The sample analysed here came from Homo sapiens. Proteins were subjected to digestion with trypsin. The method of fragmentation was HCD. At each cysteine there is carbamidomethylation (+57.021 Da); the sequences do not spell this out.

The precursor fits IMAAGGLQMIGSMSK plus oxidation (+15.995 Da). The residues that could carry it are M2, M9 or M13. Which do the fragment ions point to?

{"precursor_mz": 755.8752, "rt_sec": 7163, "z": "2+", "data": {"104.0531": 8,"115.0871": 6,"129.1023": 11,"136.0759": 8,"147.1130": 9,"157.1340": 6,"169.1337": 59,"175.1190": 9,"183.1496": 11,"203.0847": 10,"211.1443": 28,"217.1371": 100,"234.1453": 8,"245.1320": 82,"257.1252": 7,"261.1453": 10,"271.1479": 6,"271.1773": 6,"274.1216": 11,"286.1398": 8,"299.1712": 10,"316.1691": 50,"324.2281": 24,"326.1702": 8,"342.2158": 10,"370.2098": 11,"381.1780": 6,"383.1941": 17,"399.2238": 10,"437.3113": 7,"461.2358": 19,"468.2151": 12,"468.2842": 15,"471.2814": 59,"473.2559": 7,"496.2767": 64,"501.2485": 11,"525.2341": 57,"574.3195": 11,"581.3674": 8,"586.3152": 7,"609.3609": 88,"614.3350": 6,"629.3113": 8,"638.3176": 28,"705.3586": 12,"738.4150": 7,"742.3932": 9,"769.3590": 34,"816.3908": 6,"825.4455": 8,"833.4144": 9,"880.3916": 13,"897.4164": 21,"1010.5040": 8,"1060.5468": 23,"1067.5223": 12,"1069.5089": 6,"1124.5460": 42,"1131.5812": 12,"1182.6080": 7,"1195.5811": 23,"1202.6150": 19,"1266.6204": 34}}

For y4 at 468.2151, y5 at 525.2341 and y6 at 638.3176, M13 gives a match and placement on M9 gives none. Ion evidence (b2 at 245.1320, b3 at 316.1691 and y5 at 525.2341) fits M13, not M2. The position is M13, as in IMAAGGLQMIGSM[Oxidation]SK.

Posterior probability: 0.99
Peaks accounted for:
| m/z | ion |
|---|---|
| 147.1130 | y1 |
| 234.1453 | y2 |
| 381.1780 | y3 |
| 468.2151 | y4 |
| 525.2341 | y5 |
| 638.3176 | y6 |
| 769.3590 | y7 |
| 897.4164 | y8 |
| 1010.5040 | y9 |
| 1067.5223 | y10 |
| 1124.5460 | y11 |
| 1195.5811 | y12 |
| 1266.6204 | y13 |
| 245.1320 | b2 |
| 316.1691 | b3 |
| 501.2485 | b6 |
| 614.3350 | b7 |
| 742.3932 | b8 |
| 129.1023 | y1-H2O |
| 461.2358 | y5-CH4SO |
| 574.3195 | y6-CH4SO |
| 705.3586 | y7-CH4SO |
| 833.4144 | y8-CH4SO |
| 880.3916 | y8-NH3 |
| 1060.5468 | y11-CH4SO |
| 1131.5812 | y12-CH4SO |
| 1202.6150 | y13-CH4SO |
| 217.1371 | a2 |
| 473.2559 | a6 |
| 203.0847 | int MA |
| 257.1252 | int AAGG |
| 274.1216 | int MAA |
| 299.1712 | int GLQ |
| 104.0531 | imm(M) |